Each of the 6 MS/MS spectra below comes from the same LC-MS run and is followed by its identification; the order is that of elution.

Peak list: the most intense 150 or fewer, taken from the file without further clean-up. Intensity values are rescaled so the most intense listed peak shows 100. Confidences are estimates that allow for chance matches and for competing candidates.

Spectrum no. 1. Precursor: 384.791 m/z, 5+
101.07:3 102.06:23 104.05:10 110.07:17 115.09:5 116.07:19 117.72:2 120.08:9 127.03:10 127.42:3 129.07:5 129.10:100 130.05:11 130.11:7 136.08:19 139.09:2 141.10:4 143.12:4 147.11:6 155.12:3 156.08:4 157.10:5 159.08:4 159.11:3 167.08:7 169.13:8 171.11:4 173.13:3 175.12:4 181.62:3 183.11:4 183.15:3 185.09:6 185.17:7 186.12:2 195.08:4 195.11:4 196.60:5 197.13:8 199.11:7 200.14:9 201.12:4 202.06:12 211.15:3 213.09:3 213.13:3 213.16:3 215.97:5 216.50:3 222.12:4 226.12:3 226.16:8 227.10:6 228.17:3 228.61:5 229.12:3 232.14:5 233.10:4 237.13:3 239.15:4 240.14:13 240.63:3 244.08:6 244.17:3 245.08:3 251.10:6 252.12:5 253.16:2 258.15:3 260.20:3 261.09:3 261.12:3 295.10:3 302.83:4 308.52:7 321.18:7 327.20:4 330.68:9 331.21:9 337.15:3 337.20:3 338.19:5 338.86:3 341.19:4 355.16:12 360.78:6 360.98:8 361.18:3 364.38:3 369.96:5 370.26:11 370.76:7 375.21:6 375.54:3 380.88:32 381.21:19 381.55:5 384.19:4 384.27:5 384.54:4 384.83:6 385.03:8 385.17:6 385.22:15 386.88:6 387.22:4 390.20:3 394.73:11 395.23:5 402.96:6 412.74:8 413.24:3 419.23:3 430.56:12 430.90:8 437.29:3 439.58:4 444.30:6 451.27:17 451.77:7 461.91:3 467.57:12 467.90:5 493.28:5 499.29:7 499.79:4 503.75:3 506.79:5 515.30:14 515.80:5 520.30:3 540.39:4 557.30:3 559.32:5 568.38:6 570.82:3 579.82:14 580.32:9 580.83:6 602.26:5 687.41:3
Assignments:
y1: 175.12
y3: 390.20
y5++: 330.68
y6++: 394.73
y7++: 451.27
y8++: 515.30
y9++: 579.82
y9+++: 386.88
y10+++: 430.56
b2: 258.15
y8-NH3++: 506.79
y9-H2O++: 570.82
b2-H2O: 240.14
b3-H2O: 355.16
a1: 102.06
imm Q: 101.07
imm M: 104.05
y9+++ M+1: 387.22
y6++ M+1: 395.23
y10+++ M+1: 430.90
y7++ M+1: 451.77
y8++ M+1: 515.80
y9++ M+1: 580.32
y9++ M+2: 580.83
Proposed sequence: EKDEEMEQIKRNSQR
Conf.: 99%
PTMs: none
Formula: C76H130N26O30S
Backbone bonds with an ion: 9 of 14

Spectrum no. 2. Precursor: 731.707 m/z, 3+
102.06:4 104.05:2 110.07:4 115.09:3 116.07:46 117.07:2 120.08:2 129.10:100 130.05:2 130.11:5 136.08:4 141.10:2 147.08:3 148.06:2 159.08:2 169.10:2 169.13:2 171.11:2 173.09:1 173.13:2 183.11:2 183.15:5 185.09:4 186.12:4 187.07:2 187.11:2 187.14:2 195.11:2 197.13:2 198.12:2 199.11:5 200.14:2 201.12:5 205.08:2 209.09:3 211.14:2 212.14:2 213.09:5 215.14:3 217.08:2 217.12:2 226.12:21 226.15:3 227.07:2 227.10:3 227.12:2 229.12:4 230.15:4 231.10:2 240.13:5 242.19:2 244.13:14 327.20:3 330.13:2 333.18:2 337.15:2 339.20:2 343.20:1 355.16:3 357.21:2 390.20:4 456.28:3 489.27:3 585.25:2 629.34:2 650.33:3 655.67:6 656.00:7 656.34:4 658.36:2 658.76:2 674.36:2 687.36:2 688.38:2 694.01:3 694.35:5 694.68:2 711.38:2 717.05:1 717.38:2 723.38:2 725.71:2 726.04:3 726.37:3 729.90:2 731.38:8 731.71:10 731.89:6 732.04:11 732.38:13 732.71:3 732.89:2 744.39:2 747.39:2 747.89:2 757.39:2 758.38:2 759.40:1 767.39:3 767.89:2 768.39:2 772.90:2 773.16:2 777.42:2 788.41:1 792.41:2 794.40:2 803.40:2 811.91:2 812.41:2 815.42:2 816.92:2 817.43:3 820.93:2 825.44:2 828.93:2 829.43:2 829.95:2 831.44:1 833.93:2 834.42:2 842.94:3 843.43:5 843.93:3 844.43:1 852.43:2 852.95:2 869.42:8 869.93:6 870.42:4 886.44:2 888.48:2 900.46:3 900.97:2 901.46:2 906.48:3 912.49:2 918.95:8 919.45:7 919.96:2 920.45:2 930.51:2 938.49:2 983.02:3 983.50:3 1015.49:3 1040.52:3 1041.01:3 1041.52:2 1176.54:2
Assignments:
y2: 205.08
y3: 333.18
y4: 390.20
y5: 489.27
y8: 817.43
y9: 930.51
y13++: 747.39
y14++: 811.91
y15++: 869.42
y16++: 918.95
y17+++: 655.67
y18++: 1040.52
y18+++: 694.01
b2: 229.12
b3: 357.21
b4: 456.28
y2-H2O: 187.07
y14-NH3++: 803.40
b3-H2O: 339.20
a2: 201.12
p-H2O+++: 725.71
p+++: 731.71
imm E: 102.06
imm Y: 136.08
y17+++ M+1: 656.00
y17+++ M+2: 656.34
y18+++ M+1: 694.35
y18+++ M+2: 694.68
p-H2O+++ M+1: 726.04
p-H2O+++ M+2: 726.37
p+++ M+1: 732.04
p+++ M+2: 732.38
p+++ M+3: 732.71
y13++ M+1: 747.89
y14++ M+1: 812.41
y15++ M+1: 869.93
y16++ M+1: 919.45
y16++ M+2: 919.96
y18++ M+1: 1041.01
y18++ M+2: 1041.52
Proposed sequence: IDKVDEERYDLEAKVGKAD
Conf.: 90%
PTMs: none
Formula: C94H153N25O35
Backbone bonds with an ion: 12 of 18

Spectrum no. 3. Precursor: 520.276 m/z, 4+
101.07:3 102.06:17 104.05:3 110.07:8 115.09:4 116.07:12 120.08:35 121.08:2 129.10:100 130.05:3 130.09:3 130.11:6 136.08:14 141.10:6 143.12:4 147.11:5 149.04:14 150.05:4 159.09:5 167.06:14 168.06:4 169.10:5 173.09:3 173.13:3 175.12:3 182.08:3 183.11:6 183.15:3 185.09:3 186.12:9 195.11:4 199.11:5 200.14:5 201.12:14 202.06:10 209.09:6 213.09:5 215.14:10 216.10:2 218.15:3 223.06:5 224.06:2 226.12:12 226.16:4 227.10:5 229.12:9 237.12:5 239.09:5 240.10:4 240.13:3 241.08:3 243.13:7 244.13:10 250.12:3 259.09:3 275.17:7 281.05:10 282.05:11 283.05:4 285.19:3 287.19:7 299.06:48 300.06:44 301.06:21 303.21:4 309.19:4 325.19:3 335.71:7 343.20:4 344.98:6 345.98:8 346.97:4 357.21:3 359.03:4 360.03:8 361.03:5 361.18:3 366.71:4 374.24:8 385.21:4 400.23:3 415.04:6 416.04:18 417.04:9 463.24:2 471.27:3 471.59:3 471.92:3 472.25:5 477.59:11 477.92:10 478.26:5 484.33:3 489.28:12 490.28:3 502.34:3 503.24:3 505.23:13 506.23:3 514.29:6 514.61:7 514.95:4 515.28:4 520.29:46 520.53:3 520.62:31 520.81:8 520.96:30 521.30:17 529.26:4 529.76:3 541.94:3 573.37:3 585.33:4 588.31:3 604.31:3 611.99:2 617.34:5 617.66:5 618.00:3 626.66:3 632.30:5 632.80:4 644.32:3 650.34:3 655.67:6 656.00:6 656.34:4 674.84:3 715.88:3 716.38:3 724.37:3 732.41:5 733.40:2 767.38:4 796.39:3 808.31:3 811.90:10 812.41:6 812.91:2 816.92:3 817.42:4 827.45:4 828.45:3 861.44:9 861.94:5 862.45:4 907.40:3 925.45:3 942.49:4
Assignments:
y2: 218.15
y3: 275.17
y4: 374.24
y5: 502.34
y6: 573.37
y6++: 287.19
y14++: 811.90
y15++: 861.44
y17+++: 655.67
b2: 229.12
b3: 357.21
b10++: 632.30
y2-H2O: 200.14
y7-NH3++: 343.20
a2: 201.12
imm E: 102.06
imm Y: 136.08
b10++ M+1: 632.80
y17+++ M+1: 656.00
y17+++ M+2: 656.34
y14++ M+1: 812.41
y14++ M+2: 812.91
y15++ M+1: 861.94
y15++ M+2: 862.45
Proposed sequence: IDKVDEERYDLEAKVGKA
Conf.: 90%
PTMs: none
Formula: C90H148N24O32
Backbone bonds with an ion: 10 of 17

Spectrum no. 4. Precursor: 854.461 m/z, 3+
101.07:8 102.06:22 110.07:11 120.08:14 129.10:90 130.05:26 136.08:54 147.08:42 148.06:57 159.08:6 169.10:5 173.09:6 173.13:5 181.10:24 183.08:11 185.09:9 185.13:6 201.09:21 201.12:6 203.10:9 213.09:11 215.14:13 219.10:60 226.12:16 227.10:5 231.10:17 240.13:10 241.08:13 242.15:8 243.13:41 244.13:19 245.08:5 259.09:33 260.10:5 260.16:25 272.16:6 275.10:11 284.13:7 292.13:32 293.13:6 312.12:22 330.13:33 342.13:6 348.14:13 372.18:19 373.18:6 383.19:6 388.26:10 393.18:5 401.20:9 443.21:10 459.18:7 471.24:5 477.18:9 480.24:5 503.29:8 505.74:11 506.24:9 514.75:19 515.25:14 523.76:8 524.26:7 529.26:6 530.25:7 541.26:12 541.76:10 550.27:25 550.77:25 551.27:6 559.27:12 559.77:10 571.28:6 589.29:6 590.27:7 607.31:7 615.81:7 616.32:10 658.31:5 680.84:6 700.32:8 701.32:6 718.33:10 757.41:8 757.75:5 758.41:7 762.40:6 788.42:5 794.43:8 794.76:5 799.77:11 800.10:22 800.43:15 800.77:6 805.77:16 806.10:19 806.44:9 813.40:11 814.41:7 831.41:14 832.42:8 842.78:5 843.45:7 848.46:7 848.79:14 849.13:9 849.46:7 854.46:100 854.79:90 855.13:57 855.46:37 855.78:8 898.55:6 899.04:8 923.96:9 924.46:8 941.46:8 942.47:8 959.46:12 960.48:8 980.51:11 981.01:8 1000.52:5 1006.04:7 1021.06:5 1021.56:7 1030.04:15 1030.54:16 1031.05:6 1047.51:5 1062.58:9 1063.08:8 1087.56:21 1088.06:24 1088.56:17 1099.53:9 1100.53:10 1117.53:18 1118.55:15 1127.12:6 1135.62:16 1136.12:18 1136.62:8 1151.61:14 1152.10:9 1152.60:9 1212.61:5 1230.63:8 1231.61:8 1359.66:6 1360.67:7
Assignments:
y1: 147.08
y2: 260.16
y3: 388.26
y4: 503.29
y15++: 898.55
y19++: 1135.62
y19+++: 757.41
y20+++: 800.10
b2: 292.13
b3: 393.18
b16++: 980.51
b17++: 1030.04
b18++: 1087.56
b19++: 1151.61
y1-NH3: 130.05
y2-H2O: 242.15
y2-NH3: 243.13
y19-NH3++: 1127.12
b2-NH3: 275.10
p-H2O+++: 848.46
p-NH3+++: 848.79
p+++: 854.46
DLVD internal: 443.21
imm Q: 101.07
imm E: 102.06
imm Y: 136.08
b2 M+1: 293.13
y19+++ M+1: 757.75
y20+++ M+1: 800.43
p-NH3+++ M+1: 849.13
p-NH3+++ M+2: 849.46
p+++ M+1: 854.79
p+++ M+2: 855.13
p+++ M+3: 855.46
y15++ M+1: 899.04
b16++ M+1: 981.01
b17++ M+1: 1030.54
b17++ M+2: 1031.05
b18++ M+1: 1088.06
b18++ M+2: 1088.56
y19++ M+1: 1136.12
y19++ M+2: 1136.62
Proposed sequence: YQTEEDKKNVVRLQDLVDKLQ
Conf.: 90%
PTMs: none
Formula: C111H185N31O38
Backbone bonds with an ion: 9 of 20

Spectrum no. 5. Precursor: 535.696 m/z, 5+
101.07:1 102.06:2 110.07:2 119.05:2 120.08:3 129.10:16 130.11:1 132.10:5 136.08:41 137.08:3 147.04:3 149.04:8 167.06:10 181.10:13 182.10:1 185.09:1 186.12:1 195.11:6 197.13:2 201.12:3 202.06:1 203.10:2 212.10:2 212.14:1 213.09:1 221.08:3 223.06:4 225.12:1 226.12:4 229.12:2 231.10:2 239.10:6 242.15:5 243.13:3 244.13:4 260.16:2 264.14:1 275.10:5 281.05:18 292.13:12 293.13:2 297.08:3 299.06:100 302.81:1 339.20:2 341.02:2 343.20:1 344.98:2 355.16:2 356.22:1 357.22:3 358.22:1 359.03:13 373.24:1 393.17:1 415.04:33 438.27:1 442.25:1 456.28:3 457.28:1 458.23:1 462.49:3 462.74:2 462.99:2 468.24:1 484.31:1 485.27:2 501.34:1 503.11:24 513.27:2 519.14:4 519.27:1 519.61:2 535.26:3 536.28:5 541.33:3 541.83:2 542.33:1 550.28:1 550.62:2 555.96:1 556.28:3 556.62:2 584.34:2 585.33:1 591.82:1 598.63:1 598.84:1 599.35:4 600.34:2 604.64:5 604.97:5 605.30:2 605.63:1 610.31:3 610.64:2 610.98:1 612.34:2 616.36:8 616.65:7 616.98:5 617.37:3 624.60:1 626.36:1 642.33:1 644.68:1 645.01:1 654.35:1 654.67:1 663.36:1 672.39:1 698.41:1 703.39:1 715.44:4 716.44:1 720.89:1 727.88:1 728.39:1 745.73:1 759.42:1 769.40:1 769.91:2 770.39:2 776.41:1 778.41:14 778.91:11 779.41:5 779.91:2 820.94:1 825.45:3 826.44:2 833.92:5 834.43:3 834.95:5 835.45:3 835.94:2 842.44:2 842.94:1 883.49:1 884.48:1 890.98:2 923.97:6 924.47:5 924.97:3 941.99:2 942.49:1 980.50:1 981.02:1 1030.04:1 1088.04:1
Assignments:
y1: 132.10
y2: 260.16
y3: 373.24
y4: 501.34
y5: 616.36
y6: 715.44
b2: 292.13
b3: 393.17
b15++: 923.97
b16++: 980.50
b17++: 1030.04
y2-H2O: 242.15
y2-NH3: 243.13
y3-NH3: 356.22
y4-NH3: 484.31
y5-NH3: 599.35
y6-NH3: 698.41
y10-NH3++: 584.34
b2-NH3: 275.10
a2: 264.14
imm Q: 101.07
imm E: 102.06
imm Y: 136.08
imm Y M+1: 137.08
b2 M+1: 293.13
y5 M+1: 617.37
y6 M+1: 716.44
b15++ M+1: 924.47
b15++ M+2: 924.97
Proposed sequence: YQTEEDKKNVVRLQDLVDKLQL
Conf.: 90%
PTMs: none
Formula: C117H196N32O39
Backbone bonds with an ion: 9 of 21

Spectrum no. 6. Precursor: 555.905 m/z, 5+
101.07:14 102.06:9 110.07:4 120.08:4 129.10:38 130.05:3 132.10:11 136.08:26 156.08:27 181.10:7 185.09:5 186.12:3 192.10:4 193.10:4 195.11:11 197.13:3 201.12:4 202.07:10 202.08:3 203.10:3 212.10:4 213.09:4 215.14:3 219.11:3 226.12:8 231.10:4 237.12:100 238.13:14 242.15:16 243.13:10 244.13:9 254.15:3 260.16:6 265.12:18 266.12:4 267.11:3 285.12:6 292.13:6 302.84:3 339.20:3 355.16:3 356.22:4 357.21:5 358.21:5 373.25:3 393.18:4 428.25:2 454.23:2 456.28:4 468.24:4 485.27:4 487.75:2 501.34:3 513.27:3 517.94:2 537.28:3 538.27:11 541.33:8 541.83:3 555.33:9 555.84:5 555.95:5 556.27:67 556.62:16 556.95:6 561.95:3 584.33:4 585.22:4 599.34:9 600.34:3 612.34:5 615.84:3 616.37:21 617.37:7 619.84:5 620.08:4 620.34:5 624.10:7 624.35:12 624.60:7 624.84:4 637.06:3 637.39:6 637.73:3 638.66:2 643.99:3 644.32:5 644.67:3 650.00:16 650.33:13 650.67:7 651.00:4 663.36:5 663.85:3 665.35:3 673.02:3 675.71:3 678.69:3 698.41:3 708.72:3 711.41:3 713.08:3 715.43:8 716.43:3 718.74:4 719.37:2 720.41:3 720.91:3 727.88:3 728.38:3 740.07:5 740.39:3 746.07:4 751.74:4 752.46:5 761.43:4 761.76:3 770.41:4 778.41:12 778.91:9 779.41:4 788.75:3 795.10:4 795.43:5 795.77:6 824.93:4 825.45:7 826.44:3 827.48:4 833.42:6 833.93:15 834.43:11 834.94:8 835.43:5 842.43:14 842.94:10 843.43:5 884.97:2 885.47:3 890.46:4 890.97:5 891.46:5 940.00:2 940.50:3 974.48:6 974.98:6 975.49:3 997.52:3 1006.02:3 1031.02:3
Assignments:
y1: 132.10
y2: 260.16
y3: 373.25
y4: 501.34
y5: 616.37
y6: 715.43
y16+++: 637.06
y19+++: 761.43
y20+++: 795.10
b2: 265.12
b3: 393.18
b16++: 974.48
b16+++: 650.00
y2-H2O: 242.15
y2-NH3: 243.13
y3-NH3: 356.22
y5-NH3: 599.34
y6-NH3: 698.41
y10-NH3++: 584.33
a2: 237.12
DKL internal: 357.21
LVDK internal: 456.28
DKLQ internal: 485.27
RLQD internal: 513.27
imm Q: 101.07
imm E: 102.06
imm Y: 136.08
a2 M+1: 238.13
b2 M+1: 266.12
y5 M+1: 617.37
y16+++ M+1: 637.39
b16+++ M+1: 650.33
b16+++ M+2: 650.67
b16+++ M+3: 651.00
y6 M+1: 716.43
y19+++ M+1: 761.76
y20+++ M+1: 795.43
y20+++ M+2: 795.77
b16++ M+1: 974.98
b16++ M+2: 975.49
Proposed sequence: TYQTEEDKKNVVRLQDLVDKLQL
Conf.: 90%
PTMs: none
Formula: C121H203N33O41
Backbone bonds with an ion: 11 of 22

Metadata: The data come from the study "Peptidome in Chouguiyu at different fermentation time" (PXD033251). The sample material stems from Siniperca chuatsi. Sample details: material: fermented fish (Chouguiyu); treatment: spontaneous fermentation; time: 8 days fermentation; extract: peptide extract (0.01 M HCl, ethanol deproteinised). These peptides were analyzed without prior protease digestion. Run on Q Exactive HF, fragmented with HCD.